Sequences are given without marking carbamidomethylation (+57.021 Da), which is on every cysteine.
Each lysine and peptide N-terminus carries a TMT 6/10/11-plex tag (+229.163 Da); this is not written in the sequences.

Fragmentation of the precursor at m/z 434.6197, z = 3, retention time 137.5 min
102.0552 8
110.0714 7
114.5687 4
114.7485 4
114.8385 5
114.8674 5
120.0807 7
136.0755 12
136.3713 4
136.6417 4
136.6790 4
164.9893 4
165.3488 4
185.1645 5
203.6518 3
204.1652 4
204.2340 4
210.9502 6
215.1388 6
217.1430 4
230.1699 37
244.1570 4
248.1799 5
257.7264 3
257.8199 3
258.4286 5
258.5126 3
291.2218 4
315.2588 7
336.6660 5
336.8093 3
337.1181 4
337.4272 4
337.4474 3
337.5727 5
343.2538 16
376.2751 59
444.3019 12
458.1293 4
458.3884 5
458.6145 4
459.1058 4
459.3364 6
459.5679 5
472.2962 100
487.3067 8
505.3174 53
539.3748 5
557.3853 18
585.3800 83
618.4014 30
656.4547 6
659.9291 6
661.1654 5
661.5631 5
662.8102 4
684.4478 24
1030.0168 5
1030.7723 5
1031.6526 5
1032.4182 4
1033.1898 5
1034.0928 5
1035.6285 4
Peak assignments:
376.28,y1
505.32,y2
618.40,y3
343.25,b1
472.30,b2
585.38,b3
684.45,b4
487.31,y2-H2O
244.16,y2-H2O(2+)
315.26,a1
444.30,a2
557.39,a3
656.45,a4
102.06,E immonium
230.17,tag ion
Sequences that fit:
* LELVLEK - 0.80
* LELVIEK - 0.15
Leucine and isoleucine cannot be told apart here.

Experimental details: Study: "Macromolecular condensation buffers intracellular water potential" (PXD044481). Organism(s): Mus musculus. Lysis in urea, Lys-C/trypsin digestion, TMT10plex labelling, pooled, basic pH reverse-phase fractionation into 18 fractions, nanoLC-MS/MS on Q Exactive Plus, data-dependent acquisition. Conditions of this sample: material: primary lung fibroblasts; tmt channels: control, hypoosmotic, hyperosmotic, low temperature, high temperature (duplicates) mixed in one run. The proteins underwent trypsin digestion. The spectra were recorded with HCD fragmentation.